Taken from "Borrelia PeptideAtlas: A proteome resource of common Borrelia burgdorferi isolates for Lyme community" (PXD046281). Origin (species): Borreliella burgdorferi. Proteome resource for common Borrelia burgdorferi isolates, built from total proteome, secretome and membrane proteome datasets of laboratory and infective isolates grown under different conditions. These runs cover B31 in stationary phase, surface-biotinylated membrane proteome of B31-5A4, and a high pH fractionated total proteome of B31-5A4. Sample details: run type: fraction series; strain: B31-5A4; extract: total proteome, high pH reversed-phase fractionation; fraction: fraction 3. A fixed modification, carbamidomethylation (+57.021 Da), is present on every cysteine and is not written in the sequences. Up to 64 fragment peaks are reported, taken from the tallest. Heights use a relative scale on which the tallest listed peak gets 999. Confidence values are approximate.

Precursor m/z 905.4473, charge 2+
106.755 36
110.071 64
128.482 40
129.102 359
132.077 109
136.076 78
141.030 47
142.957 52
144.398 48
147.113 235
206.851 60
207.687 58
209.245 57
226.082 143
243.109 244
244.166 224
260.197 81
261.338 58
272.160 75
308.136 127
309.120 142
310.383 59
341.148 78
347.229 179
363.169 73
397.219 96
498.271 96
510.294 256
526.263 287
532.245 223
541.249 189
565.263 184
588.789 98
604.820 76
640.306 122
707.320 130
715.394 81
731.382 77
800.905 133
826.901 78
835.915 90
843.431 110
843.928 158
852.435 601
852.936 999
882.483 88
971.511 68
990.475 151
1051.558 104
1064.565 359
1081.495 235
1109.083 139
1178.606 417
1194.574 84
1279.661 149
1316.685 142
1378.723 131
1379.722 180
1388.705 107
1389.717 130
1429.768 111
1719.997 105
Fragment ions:
147.113 y1
260.197 y2
347.229 y3
510.294 y4
1064.565 y9
1178.606 y10
1279.661 y11
1378.723 y12
129.102 y1-H2O
341.148 internal NPE
136.076 imm(Y)
1379.722 y12 M+1
Sequence: [Acetyl]-NQM[Oxidation]VTNPENTIYSIK (probable, 90%)
Mods: acetylation on the N-terminus and oxidation on M3 | Theoretical neutral mass: 1808.8615 Da | Order not fixed by the main ion series: N1-M3, P7-I11